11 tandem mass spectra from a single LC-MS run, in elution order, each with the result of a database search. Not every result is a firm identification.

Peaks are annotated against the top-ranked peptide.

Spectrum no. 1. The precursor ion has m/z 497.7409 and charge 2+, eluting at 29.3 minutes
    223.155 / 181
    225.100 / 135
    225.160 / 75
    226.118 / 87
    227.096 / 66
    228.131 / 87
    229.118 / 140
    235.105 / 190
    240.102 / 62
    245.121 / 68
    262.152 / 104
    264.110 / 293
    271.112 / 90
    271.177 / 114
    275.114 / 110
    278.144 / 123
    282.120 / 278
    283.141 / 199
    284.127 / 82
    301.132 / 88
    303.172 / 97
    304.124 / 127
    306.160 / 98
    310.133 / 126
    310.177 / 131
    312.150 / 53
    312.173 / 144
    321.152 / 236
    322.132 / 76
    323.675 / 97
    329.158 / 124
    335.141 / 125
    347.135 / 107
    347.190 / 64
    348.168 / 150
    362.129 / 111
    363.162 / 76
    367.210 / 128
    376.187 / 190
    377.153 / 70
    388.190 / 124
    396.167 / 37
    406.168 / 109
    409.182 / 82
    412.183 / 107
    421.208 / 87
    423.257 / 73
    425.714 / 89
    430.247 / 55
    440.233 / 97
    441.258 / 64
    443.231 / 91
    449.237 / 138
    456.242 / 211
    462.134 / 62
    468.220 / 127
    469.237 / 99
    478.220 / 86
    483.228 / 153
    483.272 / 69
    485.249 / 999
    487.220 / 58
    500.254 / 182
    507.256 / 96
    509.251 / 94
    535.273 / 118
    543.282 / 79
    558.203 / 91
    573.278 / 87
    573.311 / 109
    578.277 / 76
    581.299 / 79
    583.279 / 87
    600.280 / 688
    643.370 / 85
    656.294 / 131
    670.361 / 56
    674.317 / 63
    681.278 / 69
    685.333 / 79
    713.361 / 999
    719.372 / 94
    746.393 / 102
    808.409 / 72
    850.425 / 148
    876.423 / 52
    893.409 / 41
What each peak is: y3 +FYR 485.249; y4 +D 600.280; y5 +L 713.361; y6 +H 850.425; y6++ 425.714; b3 +SGH 282.120; b6++ +LDF 329.158; y2-NH3 321.152; y3-NH3 468.220; b3-H2O 264.110; int. LDF 376.187
Top hit: SGHLDFYR
How sure: 98%
Other contenders: none in contention
Precursor mass error: +0.4 ppm
Residues the ladder does not order: S1-G2, Y7-R8

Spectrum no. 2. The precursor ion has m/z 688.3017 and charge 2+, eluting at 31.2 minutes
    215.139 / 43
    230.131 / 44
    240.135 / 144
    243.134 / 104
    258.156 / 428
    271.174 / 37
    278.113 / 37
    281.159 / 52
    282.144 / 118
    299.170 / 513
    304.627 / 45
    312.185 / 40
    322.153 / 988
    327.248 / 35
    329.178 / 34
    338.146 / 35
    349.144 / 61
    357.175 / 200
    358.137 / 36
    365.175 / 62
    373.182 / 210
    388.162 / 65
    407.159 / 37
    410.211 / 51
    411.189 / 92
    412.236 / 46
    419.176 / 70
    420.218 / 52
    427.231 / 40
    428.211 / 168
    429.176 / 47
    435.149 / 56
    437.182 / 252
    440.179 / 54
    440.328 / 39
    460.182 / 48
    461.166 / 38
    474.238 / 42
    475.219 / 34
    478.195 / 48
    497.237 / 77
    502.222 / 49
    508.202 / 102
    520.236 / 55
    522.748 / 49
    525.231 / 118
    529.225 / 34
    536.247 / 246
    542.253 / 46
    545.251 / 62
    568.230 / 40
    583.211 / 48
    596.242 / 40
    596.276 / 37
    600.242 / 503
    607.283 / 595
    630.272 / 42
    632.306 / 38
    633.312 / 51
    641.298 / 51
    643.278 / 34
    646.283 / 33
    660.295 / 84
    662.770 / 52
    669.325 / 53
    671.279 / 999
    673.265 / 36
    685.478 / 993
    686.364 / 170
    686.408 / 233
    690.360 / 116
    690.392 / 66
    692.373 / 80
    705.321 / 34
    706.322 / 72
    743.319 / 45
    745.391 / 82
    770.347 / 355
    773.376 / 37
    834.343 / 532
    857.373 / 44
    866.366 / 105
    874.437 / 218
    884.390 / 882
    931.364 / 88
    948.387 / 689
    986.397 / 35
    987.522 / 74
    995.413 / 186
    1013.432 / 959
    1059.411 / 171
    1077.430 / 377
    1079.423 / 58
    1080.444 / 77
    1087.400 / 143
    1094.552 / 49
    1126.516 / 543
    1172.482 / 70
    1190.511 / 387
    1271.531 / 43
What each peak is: y2 +M[+15.9949]R 322.153; y3 +N[+0.9840] 437.182; y4 +Y 600.242; y5 +A 671.279; y6 +Y 834.343; y7 +N 948.387; y8 +E 1077.430; y9 +L 1190.511; b3 +NAL 299.170; b4 +E 428.211; b5 +N 542.253; b6 +Y 705.321; y2-CH4SO 258.156; y3-CH4SO 373.182; y4-CH4SO 536.247; y4-NH3 583.211; y5-CH4SO 607.283; y6-CH4SO 770.347; y7-CH4SO 884.390; y7-NH3 931.364; y8-CH4SO 1013.432; y8-H2O 1059.411; y9-CH4SO 1126.516; b3-H2O 281.159; b3-NH3 282.144; b4-NH3 411.189; b5-NH3 525.231; a3 271.174; int. LEN 357.175; int. ENYA 478.195; int. LENY 520.236
Top hit: NALENYAYN[+0.9840]M[+15.9949]R
How sure: 99%
Other contenders: none in contention
Precursor mass error: +1.0 ppm
Residues the ladder does not order: N1-A2, M10-R11

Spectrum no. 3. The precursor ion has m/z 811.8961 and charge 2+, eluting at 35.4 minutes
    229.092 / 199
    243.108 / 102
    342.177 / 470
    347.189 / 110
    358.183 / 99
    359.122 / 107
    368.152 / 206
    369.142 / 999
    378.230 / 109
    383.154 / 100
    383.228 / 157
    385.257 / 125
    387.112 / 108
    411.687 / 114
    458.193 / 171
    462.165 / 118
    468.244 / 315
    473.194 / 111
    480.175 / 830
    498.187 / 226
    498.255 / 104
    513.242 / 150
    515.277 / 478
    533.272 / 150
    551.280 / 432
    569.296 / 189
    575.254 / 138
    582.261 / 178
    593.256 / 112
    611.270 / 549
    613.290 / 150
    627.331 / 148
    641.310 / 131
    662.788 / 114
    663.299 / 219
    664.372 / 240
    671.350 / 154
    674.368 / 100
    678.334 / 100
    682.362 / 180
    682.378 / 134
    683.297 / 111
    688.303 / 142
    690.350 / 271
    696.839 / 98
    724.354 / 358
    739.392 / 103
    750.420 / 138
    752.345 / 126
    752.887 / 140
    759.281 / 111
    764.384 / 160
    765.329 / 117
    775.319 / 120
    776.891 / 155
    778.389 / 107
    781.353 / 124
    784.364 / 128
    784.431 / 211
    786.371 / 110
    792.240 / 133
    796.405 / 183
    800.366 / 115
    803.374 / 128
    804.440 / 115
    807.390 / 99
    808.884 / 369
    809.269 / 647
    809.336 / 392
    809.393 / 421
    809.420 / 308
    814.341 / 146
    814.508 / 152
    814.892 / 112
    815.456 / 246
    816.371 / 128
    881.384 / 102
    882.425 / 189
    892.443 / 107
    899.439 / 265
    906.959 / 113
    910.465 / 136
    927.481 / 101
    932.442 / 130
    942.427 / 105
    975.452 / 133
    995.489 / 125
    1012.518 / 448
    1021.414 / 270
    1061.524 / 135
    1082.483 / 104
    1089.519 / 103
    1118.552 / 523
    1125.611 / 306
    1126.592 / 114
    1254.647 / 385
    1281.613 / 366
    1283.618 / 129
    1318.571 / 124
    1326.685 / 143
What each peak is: y3 +AC[+47.9847]K 369.142; y4 +E 498.187; y5 +L 611.270; y6 +L 724.354; y9 +THV 1061.524; y10 +G 1118.552; y11 +Y 1281.613; y11++ 641.310; b2 +NN 229.092; b3 +I 342.177; b7 800.366; b8 +V 899.439; b9 +L 1012.518; b10 +L 1125.611; b11 +E 1254.647; y4-H2O 480.175; y5-H2O 593.256; b9-NH3 995.489; b9-NH3++ 498.255; prec-NH3++ 803.374
Top hit: NNIYGTHVLLEAC[+47.9847]K
How sure: 80%
Other contenders: none in contention

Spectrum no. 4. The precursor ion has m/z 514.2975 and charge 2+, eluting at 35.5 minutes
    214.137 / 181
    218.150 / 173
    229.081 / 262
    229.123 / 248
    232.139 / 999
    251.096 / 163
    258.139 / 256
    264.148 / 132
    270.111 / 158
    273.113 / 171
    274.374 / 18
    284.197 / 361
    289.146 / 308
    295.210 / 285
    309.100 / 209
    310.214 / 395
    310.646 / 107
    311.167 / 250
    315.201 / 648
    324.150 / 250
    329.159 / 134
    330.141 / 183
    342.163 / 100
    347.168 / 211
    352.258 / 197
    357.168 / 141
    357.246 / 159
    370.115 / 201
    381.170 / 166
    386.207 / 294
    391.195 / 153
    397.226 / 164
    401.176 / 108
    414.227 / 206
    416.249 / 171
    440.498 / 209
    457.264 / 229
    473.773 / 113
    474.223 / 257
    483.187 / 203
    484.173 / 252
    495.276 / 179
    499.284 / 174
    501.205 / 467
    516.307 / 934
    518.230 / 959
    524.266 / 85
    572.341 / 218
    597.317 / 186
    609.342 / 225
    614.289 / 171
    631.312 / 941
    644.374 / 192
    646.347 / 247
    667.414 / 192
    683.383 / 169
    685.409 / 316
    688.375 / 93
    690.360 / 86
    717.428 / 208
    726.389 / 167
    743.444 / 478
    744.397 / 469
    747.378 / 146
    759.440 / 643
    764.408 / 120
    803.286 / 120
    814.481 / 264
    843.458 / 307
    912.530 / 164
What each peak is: y2 +GR 232.139; y3 +N[+0.9840] 347.168; y5 +GN 518.230; y6 +I 631.312; y7 +L 744.397; y8 +V 843.458; b3 +AIV 284.197; y3-NH3 330.141; y5-NH3 501.205; y6-NH3 614.289
Top hit: AIVLIGNN[+0.9840]GR
How sure: 98%
Other contenders: none in contention
Precursor mass error: -1.7 ppm
Residues the ladder does not order: A1-I2, G6-N7, G9-R10

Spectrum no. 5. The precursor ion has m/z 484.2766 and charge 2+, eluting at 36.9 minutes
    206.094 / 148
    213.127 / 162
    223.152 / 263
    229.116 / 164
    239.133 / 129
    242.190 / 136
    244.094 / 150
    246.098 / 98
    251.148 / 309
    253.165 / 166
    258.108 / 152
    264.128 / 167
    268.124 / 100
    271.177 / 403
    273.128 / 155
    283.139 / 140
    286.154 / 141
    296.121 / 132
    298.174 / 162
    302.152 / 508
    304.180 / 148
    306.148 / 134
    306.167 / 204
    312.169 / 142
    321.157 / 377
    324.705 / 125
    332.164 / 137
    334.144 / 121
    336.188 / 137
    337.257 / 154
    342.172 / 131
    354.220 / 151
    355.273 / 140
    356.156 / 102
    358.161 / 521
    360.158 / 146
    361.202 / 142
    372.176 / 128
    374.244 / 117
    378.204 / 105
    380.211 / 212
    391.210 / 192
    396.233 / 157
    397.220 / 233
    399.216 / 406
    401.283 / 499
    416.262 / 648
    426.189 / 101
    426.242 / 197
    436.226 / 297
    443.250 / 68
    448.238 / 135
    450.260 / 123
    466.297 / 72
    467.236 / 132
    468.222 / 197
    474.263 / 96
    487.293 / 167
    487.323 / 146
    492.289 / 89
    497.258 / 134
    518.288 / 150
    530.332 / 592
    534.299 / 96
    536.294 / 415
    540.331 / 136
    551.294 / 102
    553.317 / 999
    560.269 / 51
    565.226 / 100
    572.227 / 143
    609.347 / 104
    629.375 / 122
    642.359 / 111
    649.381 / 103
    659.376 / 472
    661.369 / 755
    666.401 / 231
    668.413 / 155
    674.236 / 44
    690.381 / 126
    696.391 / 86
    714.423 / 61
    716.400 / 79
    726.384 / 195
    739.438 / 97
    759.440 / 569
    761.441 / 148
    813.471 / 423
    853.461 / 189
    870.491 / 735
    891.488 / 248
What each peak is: y3 +LQR 416.262; y4 +H 553.317; y5 +L 666.401; y6 +F 813.471; y7 +G 870.491; b3 +PGF 302.152; b7++ 397.220; y2-NH3 286.154; y4-NH3 536.294; y5-NH3 649.381; y7-NH3 853.461; int. LHLQ 492.289
Top hit: PGFLHLQR
How sure: 99%
Other contenders: none in contention
Precursor mass error: -1.3 ppm
Residues the ladder does not order: L6-Q7

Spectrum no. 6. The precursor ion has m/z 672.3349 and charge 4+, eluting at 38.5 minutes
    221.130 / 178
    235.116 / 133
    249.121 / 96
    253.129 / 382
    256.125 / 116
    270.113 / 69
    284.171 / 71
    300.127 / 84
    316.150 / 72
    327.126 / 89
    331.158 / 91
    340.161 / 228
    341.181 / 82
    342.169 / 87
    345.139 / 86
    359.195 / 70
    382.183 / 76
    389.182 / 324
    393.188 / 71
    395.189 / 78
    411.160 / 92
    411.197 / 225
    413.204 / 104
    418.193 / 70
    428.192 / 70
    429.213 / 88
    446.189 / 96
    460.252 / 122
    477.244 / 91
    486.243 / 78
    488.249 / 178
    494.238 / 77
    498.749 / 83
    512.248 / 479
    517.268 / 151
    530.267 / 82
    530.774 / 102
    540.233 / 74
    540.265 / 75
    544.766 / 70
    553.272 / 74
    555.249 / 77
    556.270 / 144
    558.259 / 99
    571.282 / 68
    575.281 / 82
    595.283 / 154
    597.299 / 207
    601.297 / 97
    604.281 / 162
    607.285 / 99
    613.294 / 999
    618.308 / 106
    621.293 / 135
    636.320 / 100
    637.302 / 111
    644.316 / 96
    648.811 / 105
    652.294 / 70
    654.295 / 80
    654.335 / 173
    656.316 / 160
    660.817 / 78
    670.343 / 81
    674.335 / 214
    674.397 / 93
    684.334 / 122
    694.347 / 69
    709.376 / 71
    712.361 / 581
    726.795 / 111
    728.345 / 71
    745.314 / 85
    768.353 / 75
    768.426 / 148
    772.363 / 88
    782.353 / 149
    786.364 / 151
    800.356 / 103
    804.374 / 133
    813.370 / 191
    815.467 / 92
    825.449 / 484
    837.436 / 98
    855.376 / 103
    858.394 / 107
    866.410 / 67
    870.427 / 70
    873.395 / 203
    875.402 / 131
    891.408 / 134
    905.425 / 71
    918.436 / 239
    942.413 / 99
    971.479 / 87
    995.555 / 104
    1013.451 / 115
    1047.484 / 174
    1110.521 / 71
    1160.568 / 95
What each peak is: y2 +PH 253.129; y3 +S 340.161; y4 +A 411.197; y5 +T 512.248; y6 +T 613.294; y7 +V 712.361; y8 +L 825.449; y10 +GL 995.555; b4 359.195; b6 +SA 517.268; b7 +T 618.308; b9 +GE 804.374; b10 +S 891.408; y4-H2O 393.188; y5-H2O 494.238; y6-H2O 595.283; y7-H2O 694.347; b4-H2O 341.181; b9-H2O 786.364; b10-H2O 873.395; int. SEQ 345.139; int. QQNG 428.192; int. TSEQ 446.189
Top hit: VTSASATGESLTSEQQNGLLVTTASPH
How sure: 99%
Other contenders: none in contention
Precursor mass error: +0.4 ppm
Residues the ladder does not order: V1-A4, S5-A6, G8-E9, L11-N17, G18-L19, P26-H27

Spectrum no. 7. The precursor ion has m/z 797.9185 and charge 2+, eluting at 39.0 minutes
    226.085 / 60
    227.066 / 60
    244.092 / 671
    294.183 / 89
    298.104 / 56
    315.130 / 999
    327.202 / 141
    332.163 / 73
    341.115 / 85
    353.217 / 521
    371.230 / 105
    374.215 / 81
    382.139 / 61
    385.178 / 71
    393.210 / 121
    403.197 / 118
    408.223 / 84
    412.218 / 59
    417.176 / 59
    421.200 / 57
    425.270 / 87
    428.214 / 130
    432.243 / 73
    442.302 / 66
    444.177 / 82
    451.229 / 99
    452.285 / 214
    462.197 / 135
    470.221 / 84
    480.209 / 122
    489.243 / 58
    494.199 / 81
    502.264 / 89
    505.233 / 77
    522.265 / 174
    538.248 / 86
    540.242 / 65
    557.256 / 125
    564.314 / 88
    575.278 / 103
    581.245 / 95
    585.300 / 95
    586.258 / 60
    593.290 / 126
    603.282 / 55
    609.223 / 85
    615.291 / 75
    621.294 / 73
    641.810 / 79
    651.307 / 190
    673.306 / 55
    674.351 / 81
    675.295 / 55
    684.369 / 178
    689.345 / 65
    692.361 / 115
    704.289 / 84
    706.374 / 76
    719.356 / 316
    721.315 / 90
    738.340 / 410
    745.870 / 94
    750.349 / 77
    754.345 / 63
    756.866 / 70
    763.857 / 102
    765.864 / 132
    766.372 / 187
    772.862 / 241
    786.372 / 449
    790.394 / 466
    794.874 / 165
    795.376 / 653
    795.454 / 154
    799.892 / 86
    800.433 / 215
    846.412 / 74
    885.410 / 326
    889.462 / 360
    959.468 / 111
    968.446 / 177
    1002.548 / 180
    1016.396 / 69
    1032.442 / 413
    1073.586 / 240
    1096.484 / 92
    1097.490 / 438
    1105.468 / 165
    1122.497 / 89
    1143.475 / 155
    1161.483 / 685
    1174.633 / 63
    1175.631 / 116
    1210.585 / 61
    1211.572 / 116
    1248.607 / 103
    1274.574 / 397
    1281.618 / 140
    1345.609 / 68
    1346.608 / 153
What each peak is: y4 432.243; y7 +GTE 719.356; y8 +A 790.394; y9 +V 889.462; y10 +L 1002.548; y11 +A 1073.586; y12 +T 1174.633; b4 421.200; b5 +T 522.265; b6 +A 593.290; b7 +L 706.374; y14-NH3++ 689.345; b4-H2O 403.197; b6-H2O 575.278; a4 393.210
Top hit: ISGYTALVAGTEDGIK
How sure: 90%
Other contenders: none in contention
Precursor mass error: -1.6 ppm
Residues the ladder does not order: I1-Y4, G10-E12, D13-K16

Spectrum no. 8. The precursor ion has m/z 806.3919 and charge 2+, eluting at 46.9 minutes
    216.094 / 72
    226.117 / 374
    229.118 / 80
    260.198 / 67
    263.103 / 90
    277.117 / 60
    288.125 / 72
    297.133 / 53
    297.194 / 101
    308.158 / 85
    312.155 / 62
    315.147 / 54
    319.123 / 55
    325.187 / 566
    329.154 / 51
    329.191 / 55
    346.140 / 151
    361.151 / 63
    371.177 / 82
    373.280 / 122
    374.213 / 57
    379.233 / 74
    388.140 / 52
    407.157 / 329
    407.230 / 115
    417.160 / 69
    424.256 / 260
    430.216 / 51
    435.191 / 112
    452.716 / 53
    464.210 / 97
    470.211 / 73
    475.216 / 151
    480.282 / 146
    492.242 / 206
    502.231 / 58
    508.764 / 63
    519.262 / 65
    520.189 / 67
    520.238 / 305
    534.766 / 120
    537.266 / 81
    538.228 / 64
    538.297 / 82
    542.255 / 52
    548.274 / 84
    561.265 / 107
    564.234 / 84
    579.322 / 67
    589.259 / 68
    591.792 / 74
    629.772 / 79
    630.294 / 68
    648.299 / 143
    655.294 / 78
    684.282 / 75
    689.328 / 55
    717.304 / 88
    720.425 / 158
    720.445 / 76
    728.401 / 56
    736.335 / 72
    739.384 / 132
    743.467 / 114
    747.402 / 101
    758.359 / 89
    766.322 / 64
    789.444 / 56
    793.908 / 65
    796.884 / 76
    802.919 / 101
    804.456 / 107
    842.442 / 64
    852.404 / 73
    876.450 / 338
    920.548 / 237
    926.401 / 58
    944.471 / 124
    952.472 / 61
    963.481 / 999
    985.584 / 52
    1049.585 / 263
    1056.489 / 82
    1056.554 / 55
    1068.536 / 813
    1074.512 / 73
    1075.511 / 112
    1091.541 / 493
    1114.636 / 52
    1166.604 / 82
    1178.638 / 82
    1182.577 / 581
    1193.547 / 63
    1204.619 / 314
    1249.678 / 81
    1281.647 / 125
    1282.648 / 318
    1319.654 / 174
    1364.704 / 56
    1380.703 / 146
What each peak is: y2 +LK 260.198; y3 +L 373.280; y6 +EMN 747.402; y7 +E 876.450; y8 +S 963.481; y9 +Q 1091.541; y10 +L 1204.619; y11 +D 1319.654; b4 407.157; b5 +L 520.238; b6 +Q 648.299; y7-NH3++ 430.216; y9-NH3 1074.512; y9-H2O++ 537.266; b5-H2O 502.231; b6-H2O 630.294; a5 492.242; prec-H2O++ 796.884; y9-NH3 M+1 1075.511
Top hit: SGFDLQSEEMNLLK at M+1
How sure: 99%
Other contenders: none in contention
Residues the ladder does not order: S1-F3, E9-N11, L13-K14

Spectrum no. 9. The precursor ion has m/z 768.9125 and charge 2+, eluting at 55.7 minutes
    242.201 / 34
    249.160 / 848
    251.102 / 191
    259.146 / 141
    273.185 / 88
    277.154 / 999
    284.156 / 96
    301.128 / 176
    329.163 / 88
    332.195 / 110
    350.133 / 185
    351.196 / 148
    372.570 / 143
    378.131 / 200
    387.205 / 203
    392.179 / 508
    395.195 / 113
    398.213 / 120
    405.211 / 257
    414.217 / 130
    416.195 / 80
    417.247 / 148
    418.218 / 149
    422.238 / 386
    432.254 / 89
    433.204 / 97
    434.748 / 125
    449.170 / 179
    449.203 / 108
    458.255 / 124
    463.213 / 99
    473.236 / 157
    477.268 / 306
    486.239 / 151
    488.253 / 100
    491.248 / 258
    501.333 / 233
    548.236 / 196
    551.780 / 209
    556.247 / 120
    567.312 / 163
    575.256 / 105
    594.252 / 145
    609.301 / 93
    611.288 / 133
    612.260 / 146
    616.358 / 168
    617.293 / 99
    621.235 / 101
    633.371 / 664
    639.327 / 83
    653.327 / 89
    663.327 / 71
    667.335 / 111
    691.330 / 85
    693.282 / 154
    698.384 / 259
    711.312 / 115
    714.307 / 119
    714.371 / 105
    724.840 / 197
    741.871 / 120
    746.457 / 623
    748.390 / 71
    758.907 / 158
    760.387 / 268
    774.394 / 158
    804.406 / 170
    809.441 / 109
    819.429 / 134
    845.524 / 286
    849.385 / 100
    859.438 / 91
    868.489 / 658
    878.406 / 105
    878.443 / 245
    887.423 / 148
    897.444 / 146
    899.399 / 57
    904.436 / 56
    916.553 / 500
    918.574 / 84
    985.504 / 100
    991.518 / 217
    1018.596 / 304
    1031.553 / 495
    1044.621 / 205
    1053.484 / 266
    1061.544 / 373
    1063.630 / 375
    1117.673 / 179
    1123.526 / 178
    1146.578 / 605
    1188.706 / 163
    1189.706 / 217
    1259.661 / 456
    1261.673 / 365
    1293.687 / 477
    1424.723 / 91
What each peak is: y3 +FQK 422.238; y5 +YL 698.384; y7 +VA 868.489; y7++ 434.748; y8 +Y 1031.553; y9 +D 1146.578; y10 +L 1259.661; b2 +IY 277.154; y3-NH3 405.211; b2-H2O 259.146; a2 249.160; int. YLD 392.179; int. DYVA 449.203; int. LDYV 491.248
Top hit: IYLDYVAYLFQK at M+1
How sure: 99%
Other contenders: none in contention
Residues the ladder does not order: I1-Y2, V6-A7, Y8-L9, F10-K12

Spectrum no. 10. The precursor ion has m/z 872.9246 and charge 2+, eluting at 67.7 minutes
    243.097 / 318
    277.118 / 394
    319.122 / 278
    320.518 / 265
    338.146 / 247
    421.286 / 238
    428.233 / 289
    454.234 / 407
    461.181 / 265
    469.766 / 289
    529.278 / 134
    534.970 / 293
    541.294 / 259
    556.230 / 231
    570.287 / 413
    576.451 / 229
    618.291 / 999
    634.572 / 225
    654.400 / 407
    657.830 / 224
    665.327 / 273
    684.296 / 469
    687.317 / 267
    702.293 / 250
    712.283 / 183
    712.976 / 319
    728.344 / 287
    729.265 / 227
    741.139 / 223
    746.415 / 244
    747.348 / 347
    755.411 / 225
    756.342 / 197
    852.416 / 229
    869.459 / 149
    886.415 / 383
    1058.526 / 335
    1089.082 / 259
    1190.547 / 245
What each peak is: y3 +EGN 319.122; y5 +WL 618.291; y9 1058.526; b6 687.317; b8 +QA 886.415; y6-H2O 728.344
Top hit: IEDSIEQAIQWLEGN
How sure: 70%
Other contenders: none in contention

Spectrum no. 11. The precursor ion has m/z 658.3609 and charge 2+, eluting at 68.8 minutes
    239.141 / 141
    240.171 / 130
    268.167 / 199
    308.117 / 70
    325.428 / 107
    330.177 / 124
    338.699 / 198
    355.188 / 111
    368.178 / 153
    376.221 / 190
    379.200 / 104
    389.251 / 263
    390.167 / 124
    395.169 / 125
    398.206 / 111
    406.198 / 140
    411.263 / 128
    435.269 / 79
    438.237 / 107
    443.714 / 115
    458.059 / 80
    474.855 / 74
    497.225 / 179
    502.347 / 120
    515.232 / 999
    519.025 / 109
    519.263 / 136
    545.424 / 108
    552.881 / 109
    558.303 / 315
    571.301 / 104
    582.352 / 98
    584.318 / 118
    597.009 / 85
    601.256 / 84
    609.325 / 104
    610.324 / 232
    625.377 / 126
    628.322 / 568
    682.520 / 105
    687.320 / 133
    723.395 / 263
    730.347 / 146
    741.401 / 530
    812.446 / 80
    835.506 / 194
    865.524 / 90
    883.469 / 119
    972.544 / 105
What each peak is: y3 +PIF 376.221; b4 515.232; b5 +I 628.322; b6 +L 741.401; b7 +A 812.446; b8 +A 883.469; b2-H2O 239.141; b3-H2O 368.178; b4-H2O 497.225; b6-H2O 723.395; int. GPI 268.167
Top hit: [+42.0106]-LTEEILAAGPIF
How sure: 90%
Other contenders: none in contention
Precursor mass error: +0.1 ppm
Residues the ladder does not order: L1-E4, P10-F12

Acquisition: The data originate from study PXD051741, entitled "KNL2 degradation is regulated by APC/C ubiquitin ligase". This sample is of Arabidopsis thaliana origin. Recorded for this sample: extract: IgG bead affinity purification, in-gel tryptic digest. Cleaved with trypsin. These spectra were measured on maXis.